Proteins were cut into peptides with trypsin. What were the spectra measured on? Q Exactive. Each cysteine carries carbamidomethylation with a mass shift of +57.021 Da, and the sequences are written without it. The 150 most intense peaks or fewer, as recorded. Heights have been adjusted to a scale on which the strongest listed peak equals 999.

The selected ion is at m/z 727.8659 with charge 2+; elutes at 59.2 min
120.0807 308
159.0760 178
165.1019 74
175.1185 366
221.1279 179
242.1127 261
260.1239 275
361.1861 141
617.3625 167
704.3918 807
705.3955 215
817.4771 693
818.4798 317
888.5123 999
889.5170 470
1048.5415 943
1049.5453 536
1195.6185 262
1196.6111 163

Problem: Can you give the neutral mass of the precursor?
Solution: Neutral mass: 1453.717 Da; formula: (m/z − 1.00728) × 2.

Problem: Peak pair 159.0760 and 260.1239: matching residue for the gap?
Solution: Spacing 101.0479 -> threonine (T), residue mass 101.0477.

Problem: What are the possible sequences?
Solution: TGTFCALSTVLER [0.99]

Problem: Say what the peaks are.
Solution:
120.0807,imm F
159.0760,b2
175.1185,y1
242.1127,b3-H2O
260.1239,b3
617.3625,y5
704.3918,y6
705.3955,y6 13C
817.4771,y7
818.4798,y7 13C
888.5123,y8
889.5170,y8 13C
1048.5415,y9
1049.5453,y9 13C
1195.6185,y10

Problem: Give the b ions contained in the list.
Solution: b2 and b3.